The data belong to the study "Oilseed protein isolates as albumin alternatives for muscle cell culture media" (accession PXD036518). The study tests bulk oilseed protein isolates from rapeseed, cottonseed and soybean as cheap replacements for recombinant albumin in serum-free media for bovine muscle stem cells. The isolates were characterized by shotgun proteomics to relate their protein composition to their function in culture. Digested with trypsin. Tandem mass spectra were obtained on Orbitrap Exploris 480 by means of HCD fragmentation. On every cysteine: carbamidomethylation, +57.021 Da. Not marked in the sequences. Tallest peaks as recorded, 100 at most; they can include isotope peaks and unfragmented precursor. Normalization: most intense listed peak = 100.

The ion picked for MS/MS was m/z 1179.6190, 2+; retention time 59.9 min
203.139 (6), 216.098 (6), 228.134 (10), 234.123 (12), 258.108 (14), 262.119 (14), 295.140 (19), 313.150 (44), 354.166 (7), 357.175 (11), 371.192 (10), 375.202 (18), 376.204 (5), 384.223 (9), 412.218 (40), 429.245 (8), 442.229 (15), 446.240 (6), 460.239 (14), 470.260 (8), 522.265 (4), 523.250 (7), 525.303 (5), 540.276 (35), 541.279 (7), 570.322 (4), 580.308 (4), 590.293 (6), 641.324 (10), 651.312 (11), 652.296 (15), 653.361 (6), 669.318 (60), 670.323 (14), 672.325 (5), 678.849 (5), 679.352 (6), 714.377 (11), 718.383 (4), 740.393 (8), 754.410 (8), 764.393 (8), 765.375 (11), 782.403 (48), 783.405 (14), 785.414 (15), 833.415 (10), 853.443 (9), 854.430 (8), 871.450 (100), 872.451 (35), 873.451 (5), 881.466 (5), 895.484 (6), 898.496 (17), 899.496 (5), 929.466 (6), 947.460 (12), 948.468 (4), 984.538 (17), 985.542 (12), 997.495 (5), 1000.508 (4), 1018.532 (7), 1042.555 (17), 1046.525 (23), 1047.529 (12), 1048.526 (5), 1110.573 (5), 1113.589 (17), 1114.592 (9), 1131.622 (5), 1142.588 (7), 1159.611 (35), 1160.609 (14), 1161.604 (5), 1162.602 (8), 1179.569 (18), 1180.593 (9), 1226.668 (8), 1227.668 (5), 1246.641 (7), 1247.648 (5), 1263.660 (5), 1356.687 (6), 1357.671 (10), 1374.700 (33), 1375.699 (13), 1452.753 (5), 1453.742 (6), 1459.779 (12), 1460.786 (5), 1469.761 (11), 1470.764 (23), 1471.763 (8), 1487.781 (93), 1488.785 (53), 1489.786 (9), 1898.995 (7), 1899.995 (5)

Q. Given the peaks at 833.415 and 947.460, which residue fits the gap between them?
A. The distance between the peaks is 114.045, which fits the residue mass of asparagine (N), 114.043.

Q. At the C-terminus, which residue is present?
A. Alanine, i.e. A.

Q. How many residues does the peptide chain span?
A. Length: 22 residues.

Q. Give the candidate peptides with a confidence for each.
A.
* NFLAGSKDNVISQIPSQVQELA | 99%

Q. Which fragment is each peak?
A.
203.14 y2
460.24 y4
871.45 y8
984.54 y9
262.12 b2
375.20 b3
446.24 b4
590.29 b6
718.38 b7
833.42 b8
947.46 b9
1046.53 b10
1159.61 b11
580.31 b11^2
1246.64 b12
1374.70 b13
1487.78 b14
1899.00 b18
442.23 y4-H2O
853.44 y8-H2O
854.43 y8-NH3
1113.59 y21-H2O^2
1142.59 b11-NH3
1356.69 b13-H2O
1357.67 b13-NH3
678.85 b13-H2O^2
1469.76 b14-H2O
1470.76 b14-NH3
234.12 a2
1018.53 a10
1131.62 a11
216.10 internal SQ
228.13 internal QV
258.11 internal QE
295.14 internal PSQ-H2O
313.15 internal PSQ
357.18 internal VQE
371.19 internal QEL
412.22 internal PSQV
470.26 internal VQEL
540.28 internal PSQVQ
669.32 internal PSQVQE
376.20 b3 iso1
541.28 internal PSQVQ iso1
670.32 internal PSQVQE iso1
679.35 b13-H2O^2 iso1
872.45 y8 iso1
873.45 y8 iso2
948.47 b9 iso1
985.54 y9 iso1
1047.53 b10 iso1
1048.53 b10 iso2
1160.61 b11 iso1
1161.60 b11 iso2
1247.65 b12 iso1
1375.70 b13 iso1
1471.76 b14-NH3 iso1
1488.79 b14 iso1
1489.79 b14 iso2
1900.00 b18 iso1

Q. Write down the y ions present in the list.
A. y2, y4, y8 and y9.